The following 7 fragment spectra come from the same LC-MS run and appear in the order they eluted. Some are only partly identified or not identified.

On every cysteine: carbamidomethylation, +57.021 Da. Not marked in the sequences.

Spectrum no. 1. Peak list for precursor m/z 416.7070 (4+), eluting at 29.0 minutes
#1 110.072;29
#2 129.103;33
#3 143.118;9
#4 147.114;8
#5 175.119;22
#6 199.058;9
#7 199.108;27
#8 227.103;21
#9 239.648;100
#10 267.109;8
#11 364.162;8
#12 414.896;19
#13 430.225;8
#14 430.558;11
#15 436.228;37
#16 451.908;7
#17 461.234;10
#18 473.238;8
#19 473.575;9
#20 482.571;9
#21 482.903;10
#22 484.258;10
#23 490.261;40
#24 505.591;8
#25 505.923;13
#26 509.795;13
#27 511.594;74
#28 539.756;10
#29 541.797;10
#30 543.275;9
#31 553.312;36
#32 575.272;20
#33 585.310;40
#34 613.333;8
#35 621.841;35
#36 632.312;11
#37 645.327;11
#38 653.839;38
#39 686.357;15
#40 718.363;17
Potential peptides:
  MPEHSTLM(+15.99)KDFRR (prob. 99%)
Assignments:
#1 110.072;29 "imm(H)"
#2 129.103;33 "n/a"
#3 143.118;9 "n/a"
#4 147.114;8 "n/a"
#5 175.119;22 "y1"
#6 199.058;9 "n/a"
#7 199.108;27 "int PE-CO"
#8 227.103;21 "int PE"
#9 239.648;100 "y3++"
#10 267.109;8 "int EH"
#11 364.162;8 "int PEH"
#12 414.896;19 "n/a"
#13 430.225;8 "n/a"
#14 430.558;11 "n/a"
#15 436.228;37 "y10+++"
#16 451.908;7 "n/a"
#17 461.234;10 "n/a"
#18 473.238;8 "n/a"
#19 473.575;9 "n/a"
#20 482.571;9 "n/a"
#21 482.903;10 "n/a"
#22 484.258;10 "n/a"
#23 490.261;40 "n/a"
#24 505.591;8 "n/a"
#25 505.923;13 "n/a"
#26 509.795;13 "y8-CH4SO++"
#27 511.594;74 "y12+++"
#28 539.756;10 "n/a"
#29 541.797;10 "y8++"
#30 543.275;9 "n/a"
#31 553.312;36 "y9-CH4SO++"
#32 575.272;20 "n/a"
#33 585.310;40 "y9++"
#34 613.333;8 "n/a"
#35 621.841;35 "y10-CH4SO++"
#36 632.312;11 "n/a"
#37 645.327;11 "y10-NH3++"
#38 653.839;38 "y10++"
#39 686.357;15 "y11-CH4SO++"
#40 718.363;17 "y11++"

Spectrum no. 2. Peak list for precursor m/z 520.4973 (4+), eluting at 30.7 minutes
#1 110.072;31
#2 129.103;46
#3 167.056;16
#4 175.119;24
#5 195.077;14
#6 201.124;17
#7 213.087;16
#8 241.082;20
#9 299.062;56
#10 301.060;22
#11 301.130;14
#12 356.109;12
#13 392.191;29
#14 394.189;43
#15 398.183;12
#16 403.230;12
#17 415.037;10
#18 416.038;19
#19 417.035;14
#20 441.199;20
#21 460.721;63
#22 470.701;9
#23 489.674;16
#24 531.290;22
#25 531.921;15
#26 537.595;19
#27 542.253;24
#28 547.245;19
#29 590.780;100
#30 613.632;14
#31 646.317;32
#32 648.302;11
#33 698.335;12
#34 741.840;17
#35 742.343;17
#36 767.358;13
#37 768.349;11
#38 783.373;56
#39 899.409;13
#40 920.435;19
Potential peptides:
  (-17.03)-QEDIKTSNPYHHDQLDR (prob. 90%)
Assignments:
#1 110.072;31 "imm(H)"
#2 129.103;46 "n/a"
#3 167.056;16 "n/a"
#4 175.119;24 "y1"
#5 195.077;14 "n/a"
#6 201.124;17 "n/a"
#7 213.087;16 "a2"
#8 241.082;20 "b2"
#9 299.062;56 "n/a"
#10 301.060;22 "n/a"
#11 301.130;14 "int YH"
#12 356.109;12 "b3"
#13 392.191;29 "y6++"
#14 394.189;43 "y9+++"
#15 398.183;12 "int PYH"
#16 403.230;12 "y3"
#17 415.037;10 "n/a"
#18 416.038;19 "n/a"
#19 417.035;14 "n/a"
#20 441.199;20 "n/a"
#21 460.721;63 "y7++"
#22 470.701;9 "n/a"
#23 489.674;16 "n/a"
#24 531.290;22 "y4"
#25 531.921;15 "n/a"
#26 537.595;19 "y13+++"
#27 542.253;24 "y8++"
#28 547.245;19 "n/a"
#29 590.780;100 "y9++"
#30 613.632;14 "y15+++"
#31 646.317;32 "y5"
#32 648.302;11 "n/a"
#33 698.335;12 "b6"
#34 741.840;17 "y12++"
#35 742.343;17 "y12++ M+1"
#36 767.358;13 "b7-H2O"
#37 768.349;11 "b7-NH3"
#38 783.373;56 "y6"
#39 899.409;13 "b8"
#40 920.435;19 "y7"

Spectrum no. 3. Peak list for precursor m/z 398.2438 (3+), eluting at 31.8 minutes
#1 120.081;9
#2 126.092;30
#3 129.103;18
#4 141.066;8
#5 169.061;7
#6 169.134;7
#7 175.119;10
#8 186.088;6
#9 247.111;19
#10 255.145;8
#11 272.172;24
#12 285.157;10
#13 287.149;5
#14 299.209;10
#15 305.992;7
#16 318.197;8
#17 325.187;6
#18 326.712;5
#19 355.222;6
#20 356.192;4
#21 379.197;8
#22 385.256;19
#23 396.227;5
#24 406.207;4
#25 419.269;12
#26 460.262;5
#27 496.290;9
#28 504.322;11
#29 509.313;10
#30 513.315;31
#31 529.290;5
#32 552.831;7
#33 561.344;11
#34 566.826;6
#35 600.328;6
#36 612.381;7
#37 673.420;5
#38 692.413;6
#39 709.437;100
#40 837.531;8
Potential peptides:
  (+42.01)-ANKKPVQLPR (prob. 80%)
  ANK(+42.01)KPVQLPR (prob. 15%)
Too few site-determining ions to place the modification firmly.
Assignments, assuming the first:
#1 120.081;9 "n/a"
#2 126.092;30 "n/a"
#3 129.103;18 "n/a"
#4 141.066;8 "n/a"
#5 169.061;7 "n/a"
#6 169.134;7 "n/a"
#7 175.119;10 "y1"
#8 186.088;6 "n/a"
#9 247.111;19 "n/a"
#10 255.145;8 "y2-NH3"
#11 272.172;24 "y2"
#12 285.157;10 "n/a"
#13 287.149;5 "n/a"
#14 299.209;10 "n/a"
#15 305.992;7 "n/a"
#16 318.197;8 "n/a"
#17 325.187;6 "int PVQ"
#18 326.712;5 "n/a"
#19 355.222;6 "y6++"
#20 356.192;4 "b3"
#21 379.197;8 "n/a"
#22 385.256;19 "y3"
#23 396.227;5 "b7-NH3++"
#24 406.207;4 "n/a"
#25 419.269;12 "y7++"
#26 460.262;5 "n/a"
#27 496.290;9 "y4-NH3"
#28 504.322;11 "n/a"
#29 509.313;10 "n/a"
#30 513.315;31 "y4"
#31 529.290;5 "n/a"
#32 552.831;7 "n/a"
#33 561.344;11 "n/a"
#34 566.826;6 "n/a"
#35 600.328;6 "n/a"
#36 612.381;7 "y5"
#37 673.420;5 "n/a"
#38 692.413;6 "y6-NH3"
#39 709.437;100 "y6"
#40 837.531;8 "y7"

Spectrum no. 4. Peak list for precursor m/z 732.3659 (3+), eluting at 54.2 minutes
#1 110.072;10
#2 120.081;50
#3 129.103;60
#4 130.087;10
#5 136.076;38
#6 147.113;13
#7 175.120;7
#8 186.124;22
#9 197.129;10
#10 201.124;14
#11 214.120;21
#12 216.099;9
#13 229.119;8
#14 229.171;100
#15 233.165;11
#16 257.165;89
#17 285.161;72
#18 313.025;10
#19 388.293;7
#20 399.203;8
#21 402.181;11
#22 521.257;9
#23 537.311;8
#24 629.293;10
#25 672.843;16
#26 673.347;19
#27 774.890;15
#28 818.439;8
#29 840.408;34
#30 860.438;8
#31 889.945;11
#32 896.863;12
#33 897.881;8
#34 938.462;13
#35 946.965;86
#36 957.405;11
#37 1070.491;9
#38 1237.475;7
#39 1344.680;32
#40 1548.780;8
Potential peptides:
  (+42.01)-IFNVMGFPADKDWEDIKK (prob. 90%)
Assignments:
#1 110.072;10 "n/a"
#2 120.081;50 "imm(F)"
#3 129.103;60 "y1-H2O"
#4 130.087;10 "y1-NH3"
#5 136.076;38 "n/a"
#6 147.113;13 "y1"
#7 175.120;7 "n/a"
#8 186.124;22 "int NV-CO"
#9 197.129;10 "n/a"
#10 201.124;14 "int DI-CO"
#11 214.120;21 "int NV"
#12 216.099;9 "n/a"
#13 229.119;8 "int DI"
#14 229.171;100 "n/a"
#15 233.165;11 "n/a"
#16 257.165;89 "n/a"
#17 285.161;72 "b2-H2O"
#18 313.025;10 "n/a"
#19 388.293;7 "y3"
#20 399.203;8 "b3-H2O"
#21 402.181;11 "int NVMG"
#22 521.257;9 "n/a"
#23 537.311;8 "n/a"
#24 629.293;10 "n/a"
#25 672.843;16 "y11++"
#26 673.347;19 "y11++ M+1"
#27 774.890;15 "y13++"
#28 818.439;8 "y6"
#29 840.408;34 "y14++"
#30 860.438;8 "n/a"
#31 889.945;11 "y15++"
#32 896.863;12 "n/a"
#33 897.881;8 "n/a"
#34 938.462;13 "y16-NH3++"
#35 946.965;86 "y16++"
#36 957.405;11 "n/a"
#37 1070.491;9 "n/a"
#38 1237.475;7 "n/a"
#39 1344.680;32 "y11"
#40 1548.780;8 "y13"

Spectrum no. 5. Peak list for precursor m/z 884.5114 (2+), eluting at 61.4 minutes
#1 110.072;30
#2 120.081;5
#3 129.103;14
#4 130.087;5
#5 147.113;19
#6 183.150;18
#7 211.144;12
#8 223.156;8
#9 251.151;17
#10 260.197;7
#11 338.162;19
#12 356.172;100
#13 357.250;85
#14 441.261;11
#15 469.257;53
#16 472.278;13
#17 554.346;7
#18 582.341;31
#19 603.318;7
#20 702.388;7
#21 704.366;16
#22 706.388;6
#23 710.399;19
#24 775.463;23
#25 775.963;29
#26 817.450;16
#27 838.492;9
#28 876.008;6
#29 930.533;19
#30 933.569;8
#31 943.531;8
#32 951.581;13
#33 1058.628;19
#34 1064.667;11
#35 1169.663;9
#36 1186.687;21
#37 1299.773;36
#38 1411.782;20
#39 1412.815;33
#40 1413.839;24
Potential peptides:
  AFHLLQKLLTMDPIK (prob. 99%)
Assignments:
#1 110.072;30 "imm(H)"
#2 120.081;5 "imm(F)"
#3 129.103;14 "y1-H2O"
#4 130.087;5 "y1-NH3"
#5 147.113;19 "y1"
#6 183.150;18 "int PI-CO"
#7 211.144;12 "int PI"
#8 223.156;8 "int HL-CO"
#9 251.151;17 "int HL"
#10 260.197;7 "y2"
#11 338.162;19 "b3-H2O"
#12 356.172;100 "b3"
#13 357.250;85 "y3"
#14 441.261;11 "a4"
#15 469.257;53 "b4"
#16 472.278;13 "y4"
#17 554.346;7 "a5"
#18 582.341;31 "b5"
#19 603.318;7 "y5"
#20 702.388;7 "n/a"
#21 704.366;16 "y6"
#22 706.388;6 "b12++"
#23 710.399;19 "b6"
#24 775.463;23 "y13++"
#25 775.963;29 "y13++ M+1"
#26 817.450;16 "y7"
#27 838.492;9 "b7"
#28 876.008;6 "parent-NH3++"
#29 930.533;19 "y8"
#30 933.569;8 "b8-H2O"
#31 943.531;8 "n/a"
#32 951.581;13 "b8"
#33 1058.628;19 "y9"
#34 1064.667;11 "b9"
#35 1169.663;9 "y10-NH3"
#36 1186.687;21 "y10"
#37 1299.773;36 "y11"
#38 1411.782;20 "b12"
#39 1412.815;33 "n/a"
#40 1413.839;24 "n/a"

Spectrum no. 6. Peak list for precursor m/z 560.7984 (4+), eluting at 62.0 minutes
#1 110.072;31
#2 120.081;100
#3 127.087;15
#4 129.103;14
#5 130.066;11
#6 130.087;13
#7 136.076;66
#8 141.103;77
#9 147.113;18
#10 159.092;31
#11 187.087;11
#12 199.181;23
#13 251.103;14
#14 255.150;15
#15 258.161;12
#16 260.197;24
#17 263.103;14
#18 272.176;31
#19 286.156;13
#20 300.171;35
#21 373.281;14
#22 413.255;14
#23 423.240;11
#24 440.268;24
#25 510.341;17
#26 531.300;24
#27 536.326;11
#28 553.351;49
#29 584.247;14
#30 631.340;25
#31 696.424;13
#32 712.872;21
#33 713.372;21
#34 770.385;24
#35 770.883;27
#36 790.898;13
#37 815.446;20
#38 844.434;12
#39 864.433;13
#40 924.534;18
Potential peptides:
  (+42.01)-VWLLFDYAEHDLWHIIK (prob. 90%)
Assignments:
#1 110.072;31 "imm(H)"
#2 120.081;100 "imm(F)"
#3 127.087;15 "n/a"
#4 129.103;14 "y1-H2O"
#5 130.066;11 "n/a"
#6 130.087;13 "y1-NH3"
#7 136.076;66 "imm(Y)"
#8 141.103;77 "n/a"
#9 147.113;18 "y1"
#10 159.092;31 "imm(W)"
#11 187.087;11 "n/a"
#12 199.181;23 "n/a"
#13 251.103;14 "n/a"
#14 255.150;15 "n/a"
#15 258.161;12 "n/a"
#16 260.197;24 "y2"
#17 263.103;14 "int FD"
#18 272.176;31 "n/a"
#19 286.156;13 "n/a"
#20 300.171;35 "a2"
#21 373.281;14 "y3"
#22 413.255;14 "a3"
#23 423.240;11 "b3-H2O"
#24 440.268;24 "n/a"
#25 510.341;17 "y4"
#26 531.300;24 "y8++"
#27 536.326;11 "b4-H2O"
#28 553.351;49 "n/a"
#29 584.247;14 "n/a"
#30 631.340;25 "y10++"
#31 696.424;13 "y5"
#32 712.872;21 "y11++"
#33 713.372;21 "y11++ M+1"
#34 770.385;24 "y12++"
#35 770.883;27 "y12++ M+1"
#36 790.898;13 "n/a"
#37 815.446;20 "n/a"
#38 844.434;12 "n/a"
#39 864.433;13 "n/a"
#40 924.534;18 "y7"

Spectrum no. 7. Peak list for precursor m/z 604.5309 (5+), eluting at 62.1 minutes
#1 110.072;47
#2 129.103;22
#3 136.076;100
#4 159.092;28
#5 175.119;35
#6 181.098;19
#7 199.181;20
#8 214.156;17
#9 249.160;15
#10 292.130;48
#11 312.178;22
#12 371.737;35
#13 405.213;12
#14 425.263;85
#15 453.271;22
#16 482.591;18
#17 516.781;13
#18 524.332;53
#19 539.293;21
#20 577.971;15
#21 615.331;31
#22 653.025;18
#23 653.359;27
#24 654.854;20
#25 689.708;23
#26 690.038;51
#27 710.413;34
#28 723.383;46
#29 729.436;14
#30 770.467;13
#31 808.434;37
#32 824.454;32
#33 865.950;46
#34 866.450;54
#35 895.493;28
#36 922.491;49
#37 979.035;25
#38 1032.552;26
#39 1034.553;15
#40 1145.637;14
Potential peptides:
  (+42.01)-GMVKSLLYQILDGIHYLHANWVLHR (prob. 98%)
Assignments:
#1 110.072;47 "imm(H)"
#2 129.103;22 "n/a"
#3 136.076;100 "imm(Y)"
#4 159.092;28 "imm(W)"
#5 175.119;35 "y1"
#6 181.098;19 "n/a"
#7 199.181;20 "n/a"
#8 214.156;17 "n/a"
#9 249.160;15 "n/a"
#10 292.130;48 "int YQ"
#11 312.178;22 "y2"
#12 371.737;35 "n/a"
#13 405.213;12 "int LYQ"
#14 425.263;85 "y3"
#15 453.271;22 "n/a"
#16 482.591;18 "y11+++"
#17 516.781;13 "y8++"
#18 524.332;53 "y4"
#19 539.293;21 "y13+++"
#20 577.971;15 "n/a"
#21 615.331;31 "y15+++"
#22 653.025;18 "y16+++"
#23 653.359;27 "y16+++ M+1"
#24 654.854;20 "y10++"
#25 689.708;23 "n/a"
#26 690.038;51 "n/a"
#27 710.413;34 "y5"
#28 723.383;46 "y11++"
#29 729.436;14 "n/a"
#30 770.467;13 "n/a"
#31 808.434;37 "y13++"
#32 824.454;32 "y6"
#33 865.950;46 "y14++"
#34 866.450;54 "y14++ M+1"
#35 895.493;28 "y7"
#36 922.491;49 "y15++"
#37 979.035;25 "y16++"
#38 1032.552;26 "y8"
#39 1034.553;15 "y17-NH3++"
#40 1145.637;14 "y9"

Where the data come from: Sample: Homo sapiens. The digest was prepared with trypsin. The fragments were produced by HCD.